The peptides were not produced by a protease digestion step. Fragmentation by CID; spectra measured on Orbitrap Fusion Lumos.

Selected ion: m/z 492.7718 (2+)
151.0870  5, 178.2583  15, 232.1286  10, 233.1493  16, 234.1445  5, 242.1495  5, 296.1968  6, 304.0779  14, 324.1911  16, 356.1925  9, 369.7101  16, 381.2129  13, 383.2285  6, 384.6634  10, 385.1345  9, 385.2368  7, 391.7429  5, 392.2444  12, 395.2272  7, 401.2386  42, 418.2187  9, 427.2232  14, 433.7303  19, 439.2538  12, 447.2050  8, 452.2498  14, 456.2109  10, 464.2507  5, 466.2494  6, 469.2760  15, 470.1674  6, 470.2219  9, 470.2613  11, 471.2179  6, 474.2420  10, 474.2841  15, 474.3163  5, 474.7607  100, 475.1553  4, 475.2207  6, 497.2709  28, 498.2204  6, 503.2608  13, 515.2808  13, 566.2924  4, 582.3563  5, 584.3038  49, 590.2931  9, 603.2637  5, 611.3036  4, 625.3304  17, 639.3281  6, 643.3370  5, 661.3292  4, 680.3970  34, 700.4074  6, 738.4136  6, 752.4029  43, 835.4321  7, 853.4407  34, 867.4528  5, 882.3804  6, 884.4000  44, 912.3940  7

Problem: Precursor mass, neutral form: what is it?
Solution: 983.529 Da, where the mass equals 2 times (m/z − 1.00728).

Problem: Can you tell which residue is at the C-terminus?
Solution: Leucine or isoleucine, symbol L/I.

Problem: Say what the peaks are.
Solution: 233.15 -> y2; 324.19 -> b3-H2O; 356.19 -> int IQN; 383.23 -> y4-H2O; 401.24 -> y4; 452.25 -> b4-H2O; 470.26 -> b4; 497.27 -> y5-H2O; 515.28 -> y5; 566.29 -> b5-H2O; 584.30 -> b5; 625.33 -> y6-H2O; 643.34 -> y6; 738.41 -> y7-H2O; 835.43 -> b8-H2O; 853.44 -> b8

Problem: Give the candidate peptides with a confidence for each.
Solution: EVIQNPATI
Estimated confidence: 99%

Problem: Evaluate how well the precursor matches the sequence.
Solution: The computed m/z is 492.7717; the error is therefore +0.3 ppm.

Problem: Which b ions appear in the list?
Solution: b4, b5 and b8.

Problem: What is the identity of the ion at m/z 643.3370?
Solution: m/z 643.3370 is identified as y6, representing the last 6 residues (QNPATI), charge 1+.

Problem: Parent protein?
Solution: E3 ubiquitin-protein ligase ARIH1 (ARIH1, Q9Y4X5), residues 122 to 130.